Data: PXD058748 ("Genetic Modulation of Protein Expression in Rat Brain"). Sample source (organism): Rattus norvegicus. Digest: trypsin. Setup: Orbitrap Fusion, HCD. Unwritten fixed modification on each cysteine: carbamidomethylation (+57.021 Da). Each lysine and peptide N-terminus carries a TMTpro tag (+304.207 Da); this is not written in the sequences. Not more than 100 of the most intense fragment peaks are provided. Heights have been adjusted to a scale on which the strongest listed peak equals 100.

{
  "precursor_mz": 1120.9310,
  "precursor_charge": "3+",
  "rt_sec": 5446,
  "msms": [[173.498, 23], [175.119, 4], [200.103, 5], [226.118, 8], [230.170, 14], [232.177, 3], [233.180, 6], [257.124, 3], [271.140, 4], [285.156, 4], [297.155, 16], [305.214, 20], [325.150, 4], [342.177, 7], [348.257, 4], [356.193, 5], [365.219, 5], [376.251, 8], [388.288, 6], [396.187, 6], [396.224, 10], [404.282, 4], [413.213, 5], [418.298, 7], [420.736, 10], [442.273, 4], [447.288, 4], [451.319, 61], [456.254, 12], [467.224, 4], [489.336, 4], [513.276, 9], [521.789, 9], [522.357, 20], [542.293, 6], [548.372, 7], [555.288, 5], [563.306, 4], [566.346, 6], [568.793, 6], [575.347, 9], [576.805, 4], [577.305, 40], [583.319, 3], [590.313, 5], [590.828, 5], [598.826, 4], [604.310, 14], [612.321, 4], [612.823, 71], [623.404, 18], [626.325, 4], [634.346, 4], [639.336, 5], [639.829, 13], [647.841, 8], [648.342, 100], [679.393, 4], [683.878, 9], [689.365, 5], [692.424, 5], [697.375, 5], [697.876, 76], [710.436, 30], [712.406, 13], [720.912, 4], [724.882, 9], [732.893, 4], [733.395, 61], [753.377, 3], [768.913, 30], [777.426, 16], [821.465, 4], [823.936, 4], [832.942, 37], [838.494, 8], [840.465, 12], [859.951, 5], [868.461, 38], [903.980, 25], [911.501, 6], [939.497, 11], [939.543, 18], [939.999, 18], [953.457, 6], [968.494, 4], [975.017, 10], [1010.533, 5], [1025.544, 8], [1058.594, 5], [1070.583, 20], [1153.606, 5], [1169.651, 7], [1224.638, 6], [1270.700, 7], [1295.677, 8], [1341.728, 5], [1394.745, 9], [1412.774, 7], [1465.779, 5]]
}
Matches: {"AAQHQANQAAVAAQAAAAAATVMTQSTAK": "near certain"}
Formula: C129[13C]14H240N40[15N]4O46S; Theoretical neutral mass: 3359.7865 Da; Error: -4.6 ppm; Matched intensity: 78%; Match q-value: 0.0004; Protein match: Muscleblind-like protein 2 (Mbnl2, F2Z3T4); Location: 246-274; Taxon: Rattus norvegicus; Residues whose order the peaks leave open: none
Ions assigned:
- 648.342: b10++
- 697.876: b11++
- 612.823: b9++
- 733.395: b12++
- 451.319: y1
- 577.305: b8++
- 868.461: b15++
- 832.942: b14++
- 710.436: y4
- 768.913: b13++
- 903.980: b16++
- 1070.583: y7
- 522.357: y2
- 305.214: tag ion
- 939.543: y6
- 939.999: y17-NH3++
- 623.404: y3
- 604.310: b9-NH3++
- 712.406: b4
- 639.829: b10-NH3++
- 840.465: b5
- 456.254: b6++
- 939.497: b17++
- 420.736: b5++
- 975.017: b18++
- 513.276: b7++
- 1394.745: b11
- 575.347: b3
- 724.882: b12-NH3++
- 376.251: b1
- 838.494: y5
- 1295.677: b10
- 1025.544: b7
- 1412.774: y11
- 1270.700: y9
- 1169.651: y8
- 342.177: int. AAQA
- 568.793: b8-NH3++
- 911.501: b6
- 1224.638: b9
- 689.365: b11-NH3++
- 639.336: b10-H2O++
- 1465.779: b12
- 1341.728: y10
- 859.951: b15-NH3++
- 1010.533: b19++
- 692.424: y4-H2O
- 200.103: int. AQ
- 1153.606: b8
- 271.140: int. QAA
- 348.257: a1
- 447.288: b2
- 821.465: y5-NH3
- 823.936: b14-H2O++
- 285.156: int. AAAA